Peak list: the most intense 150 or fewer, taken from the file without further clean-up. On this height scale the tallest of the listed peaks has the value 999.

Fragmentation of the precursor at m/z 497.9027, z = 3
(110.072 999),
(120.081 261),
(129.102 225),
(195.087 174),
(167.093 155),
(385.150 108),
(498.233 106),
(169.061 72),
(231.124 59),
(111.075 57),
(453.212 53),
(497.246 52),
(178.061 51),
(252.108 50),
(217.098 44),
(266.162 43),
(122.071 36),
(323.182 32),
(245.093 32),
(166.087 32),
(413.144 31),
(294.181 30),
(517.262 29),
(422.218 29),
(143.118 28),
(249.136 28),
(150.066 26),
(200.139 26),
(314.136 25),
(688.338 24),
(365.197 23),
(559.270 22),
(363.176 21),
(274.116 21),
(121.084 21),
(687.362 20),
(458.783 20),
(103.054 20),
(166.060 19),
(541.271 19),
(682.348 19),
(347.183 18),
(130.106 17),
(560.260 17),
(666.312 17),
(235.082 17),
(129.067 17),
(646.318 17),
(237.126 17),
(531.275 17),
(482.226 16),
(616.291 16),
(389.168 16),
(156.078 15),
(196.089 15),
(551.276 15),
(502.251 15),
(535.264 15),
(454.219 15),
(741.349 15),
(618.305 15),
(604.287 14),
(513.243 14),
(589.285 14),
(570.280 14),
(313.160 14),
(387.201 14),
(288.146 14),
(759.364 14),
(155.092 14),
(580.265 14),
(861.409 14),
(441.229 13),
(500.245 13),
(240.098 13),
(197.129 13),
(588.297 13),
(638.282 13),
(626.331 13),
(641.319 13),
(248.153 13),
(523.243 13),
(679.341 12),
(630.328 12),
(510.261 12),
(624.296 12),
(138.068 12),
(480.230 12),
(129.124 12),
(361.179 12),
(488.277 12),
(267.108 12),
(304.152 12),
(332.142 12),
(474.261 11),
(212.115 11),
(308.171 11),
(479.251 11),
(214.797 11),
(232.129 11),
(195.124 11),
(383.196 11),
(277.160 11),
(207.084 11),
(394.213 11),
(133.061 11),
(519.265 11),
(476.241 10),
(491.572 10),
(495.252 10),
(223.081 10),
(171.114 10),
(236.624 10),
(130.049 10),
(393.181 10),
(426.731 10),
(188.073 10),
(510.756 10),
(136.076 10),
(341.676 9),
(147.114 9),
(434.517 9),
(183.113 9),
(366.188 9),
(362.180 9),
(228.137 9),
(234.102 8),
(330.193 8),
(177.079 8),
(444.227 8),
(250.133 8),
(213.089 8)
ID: YPRGGGSGGGAGGAGGGVT (very likely, 90%)
PTMs: none
Calculated monoisotopic mass: 1490.6862 Da
Explained intensity: 3%
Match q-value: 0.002
Order not shown by the fragments: Y1-P2, R3-G5, S7-G10, A11-G15, G16-T19
Assigned peaks:
| m/z | ion |
|---|---|
| 646.318 | y9 |
| 616.291 | y17^2 |
| 531.275 | b5 |
| 588.297 | b6 |
| 580.265 | b15^2 |
| 500.245 | y7-H2O |
| 570.280 | b6-H2O |
| 136.076 | imm(Y) |

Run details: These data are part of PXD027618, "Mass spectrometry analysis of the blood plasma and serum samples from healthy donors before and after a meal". The sample is from Homo sapiens. No protease digestion was performed before the peptides were measured. MS used: Q Exactive HF.